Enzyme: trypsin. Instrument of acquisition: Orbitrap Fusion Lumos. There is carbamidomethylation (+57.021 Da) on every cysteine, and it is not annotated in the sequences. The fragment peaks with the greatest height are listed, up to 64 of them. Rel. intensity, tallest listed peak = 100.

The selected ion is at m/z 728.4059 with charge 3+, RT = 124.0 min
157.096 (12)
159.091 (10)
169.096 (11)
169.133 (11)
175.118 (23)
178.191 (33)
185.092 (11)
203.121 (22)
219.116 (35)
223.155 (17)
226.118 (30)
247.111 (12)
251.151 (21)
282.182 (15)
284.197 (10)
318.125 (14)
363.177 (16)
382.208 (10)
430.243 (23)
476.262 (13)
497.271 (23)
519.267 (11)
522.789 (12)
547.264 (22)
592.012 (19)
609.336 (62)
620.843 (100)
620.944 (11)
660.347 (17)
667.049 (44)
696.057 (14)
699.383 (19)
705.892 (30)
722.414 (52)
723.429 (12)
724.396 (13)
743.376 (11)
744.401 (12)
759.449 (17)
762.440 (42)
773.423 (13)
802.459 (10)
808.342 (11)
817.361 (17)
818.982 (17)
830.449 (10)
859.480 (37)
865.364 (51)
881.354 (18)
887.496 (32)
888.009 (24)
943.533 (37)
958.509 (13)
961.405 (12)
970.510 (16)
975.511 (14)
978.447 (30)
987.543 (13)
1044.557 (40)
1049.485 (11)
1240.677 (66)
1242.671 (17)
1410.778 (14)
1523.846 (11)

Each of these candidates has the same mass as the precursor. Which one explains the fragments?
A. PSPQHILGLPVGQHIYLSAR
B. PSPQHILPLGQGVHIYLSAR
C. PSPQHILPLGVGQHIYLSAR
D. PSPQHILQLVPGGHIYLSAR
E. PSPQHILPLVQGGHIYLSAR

It's A: PSPQHILGLPVGQHIYLSAR. The b and y ion matches total 22 for A, 15 for B, 18 for C, 15 for D and 15 for E.

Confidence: very high
Assigned peaks: y11(2+) at 620.843 | y11 at 1240.677 | y5 at 609.336 | y6 at 722.414 | y18(3+) at 667.049 | y14(2+) at 762.440 | y9 at 1044.557 | y7 at 859.480 | b9 at 943.533 | y16(2+) at 887.496 | y13(2+) at 705.892 | PQ internal at 226.118 | y1 at 175.118 | y7(2+) at 430.243 | b5 at 547.264 | HI internal at 251.151 | b6 at 660.347 | y15(2+) at 818.982 | HI-CO internal at 223.155 | PQH internal at 363.177 | y8-NH3 at 970.510 | y13 at 1410.778 | y19(3+) at 696.057 | PQHI internal at 476.262 | b7 at 773.423 | y8 at 987.543 | y9(2+) at 522.789 | a2 at 157.096 | a5 at 519.267 | y14 at 1523.846 | b2 at 185.092 | b8 at 830.449 | a8 at 802.459 | PVGQ internal at 382.208 | ILG internal at 284.197